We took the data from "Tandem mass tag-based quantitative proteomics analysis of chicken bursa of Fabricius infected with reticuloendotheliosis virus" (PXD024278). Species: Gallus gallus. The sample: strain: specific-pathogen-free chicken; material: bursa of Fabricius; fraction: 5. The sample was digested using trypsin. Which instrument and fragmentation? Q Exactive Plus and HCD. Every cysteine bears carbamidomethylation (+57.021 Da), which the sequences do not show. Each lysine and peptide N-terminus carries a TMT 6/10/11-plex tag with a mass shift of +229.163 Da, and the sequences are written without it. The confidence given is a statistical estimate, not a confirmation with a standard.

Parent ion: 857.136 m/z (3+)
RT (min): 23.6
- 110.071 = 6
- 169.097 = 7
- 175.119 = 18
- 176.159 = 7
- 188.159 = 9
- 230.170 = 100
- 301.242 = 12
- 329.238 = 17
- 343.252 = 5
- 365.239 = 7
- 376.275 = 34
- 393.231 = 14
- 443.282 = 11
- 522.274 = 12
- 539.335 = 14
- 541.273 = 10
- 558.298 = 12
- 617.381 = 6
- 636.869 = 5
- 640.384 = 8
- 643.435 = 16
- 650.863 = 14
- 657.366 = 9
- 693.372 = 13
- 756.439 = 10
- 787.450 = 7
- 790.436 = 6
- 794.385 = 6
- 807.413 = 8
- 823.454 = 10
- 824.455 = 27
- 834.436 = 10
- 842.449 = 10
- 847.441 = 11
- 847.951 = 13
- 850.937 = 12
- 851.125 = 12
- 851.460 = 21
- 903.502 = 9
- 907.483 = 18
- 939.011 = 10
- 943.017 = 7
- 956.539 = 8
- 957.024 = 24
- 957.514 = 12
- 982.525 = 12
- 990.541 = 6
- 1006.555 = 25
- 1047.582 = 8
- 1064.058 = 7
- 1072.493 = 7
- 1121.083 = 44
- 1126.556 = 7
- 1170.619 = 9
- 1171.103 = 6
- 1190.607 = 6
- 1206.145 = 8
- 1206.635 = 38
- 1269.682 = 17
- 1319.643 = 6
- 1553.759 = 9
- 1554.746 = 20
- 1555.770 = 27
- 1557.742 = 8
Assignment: VNYSPLSGPRPSESIVVPANTR
ID confidence: 99%
Molecular formula: C110[13C]4H186N31[15N]O35
Intensity explained: 54%
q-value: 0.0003
Protein's organism: Gallus gallus
Identified fragments: 230.170: intact tag; 1121.083: y21^2; 1006.555: b17^2; 957.024: b16^2; 851.460: precursor-NH3^3; 907.483: b15^2; 175.119: y1; 329.238: b1; 1269.682: y12; 650.863: b10^2; 693.372: b4; 558.298: y5; 982.525: y19^2; 851.125: precursor-H2O^3; 850.937: b14^2; 301.242: a1; 443.282: b2; 756.439: y7; 939.011: y18^2; 541.273: y5-NH3; 903.502: b6; 657.366: y6; 956.539: y9; 807.413: b13^2; 1047.582: b8; 1064.058: y20^2; 169.097: internal-PA; 790.436: b5; 990.541: b7